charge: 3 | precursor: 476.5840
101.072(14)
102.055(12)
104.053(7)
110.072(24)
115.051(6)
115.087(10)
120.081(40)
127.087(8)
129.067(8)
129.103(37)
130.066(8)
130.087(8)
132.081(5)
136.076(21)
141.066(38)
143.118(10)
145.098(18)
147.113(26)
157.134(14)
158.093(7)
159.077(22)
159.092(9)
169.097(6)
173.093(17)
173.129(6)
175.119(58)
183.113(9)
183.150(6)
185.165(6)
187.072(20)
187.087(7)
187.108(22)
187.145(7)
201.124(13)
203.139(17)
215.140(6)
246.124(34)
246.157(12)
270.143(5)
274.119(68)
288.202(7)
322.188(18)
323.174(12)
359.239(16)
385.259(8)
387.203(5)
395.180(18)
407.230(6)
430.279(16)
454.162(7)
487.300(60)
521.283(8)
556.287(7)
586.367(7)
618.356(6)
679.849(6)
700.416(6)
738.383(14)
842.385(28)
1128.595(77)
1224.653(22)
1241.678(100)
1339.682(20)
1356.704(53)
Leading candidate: ADLSH(+57.02)FNVGAIAR - moderate, 70%
Ions assigned:
101.072	internal GA-CO
110.072	Imm-H
120.081	Imm-F
129.067	internal GA
158.093	y1-NH3
159.077	a2
173.129	internal LS-CO
175.119	y1
183.113	internal LS-H2O
187.072	b2
201.124	internal LS
246.157	y2
359.239	y3
430.279	y4
487.300	y5
521.283	y9^2
556.287	y10-NH3^2
586.367	y6
700.416	y7
842.385	b7
1128.595	y10
1224.653	y11-NH3
1241.678	y11
1339.682	y12-NH3
1356.704	y12

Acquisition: In terms of species, the sample is from Enterobacter cloacae. The proteins had been digested by trypsin. Acquired on Q Exactive Plus. Peaks come from MaxQuant's processed lists, in which most multiply charged fragments are given as 1+.